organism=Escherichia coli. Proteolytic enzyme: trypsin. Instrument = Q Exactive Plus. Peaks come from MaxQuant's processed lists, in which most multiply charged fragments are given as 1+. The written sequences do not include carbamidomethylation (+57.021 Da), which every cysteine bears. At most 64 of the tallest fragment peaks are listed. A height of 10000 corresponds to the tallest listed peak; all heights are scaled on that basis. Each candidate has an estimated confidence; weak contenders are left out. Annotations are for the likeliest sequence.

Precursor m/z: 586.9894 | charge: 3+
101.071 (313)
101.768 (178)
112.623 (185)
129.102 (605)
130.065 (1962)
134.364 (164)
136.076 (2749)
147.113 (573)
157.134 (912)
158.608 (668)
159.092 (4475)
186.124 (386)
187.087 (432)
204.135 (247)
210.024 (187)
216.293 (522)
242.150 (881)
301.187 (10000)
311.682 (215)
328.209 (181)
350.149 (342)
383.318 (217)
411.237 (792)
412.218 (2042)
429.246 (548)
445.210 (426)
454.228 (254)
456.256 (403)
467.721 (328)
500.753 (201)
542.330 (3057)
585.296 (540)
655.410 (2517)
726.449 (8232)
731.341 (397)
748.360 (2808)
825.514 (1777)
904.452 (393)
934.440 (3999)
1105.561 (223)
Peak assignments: 147.113 (y1 +K), 204.135 (y2 +G), 301.187 (y3 +P), 429.246 (y4 +Q), 542.330 (y5 +I), 655.410 (y6 +L), 328.209 (y6++), 726.449 (y7 +A), 825.514 (y8 +V), 186.124 (b2 +GK), 456.256 (b5 +GNV), 585.296 (b6 +E), 748.360 (b7 +Y), 934.440 (b8 +W), 467.721 (b8++), 129.102 (y1-H2O), 411.237 (y4-H2O), 412.218 (y4-NH3), 731.341 (b7-NH3), 242.150 (int. IQ), 350.149 (int. YW), 101.071 (imm(Q)), 136.076 (imm(Y)), 159.092 (imm(W))
Best match: GKGNVEYWVALIQPGK, 99%
Molecular formula: C82H127N21O22 | Error: -0.0 ppm | Matched intensity: 87% | Cleavages seen: 12 of 15 | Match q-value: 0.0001 | From protein: Large ribosomal subunit protein uL16 (rplP, P0ADY9) | Residues: 85-100 | Protein's organism: Escherichia coli | Observed mass: 1757.946 Da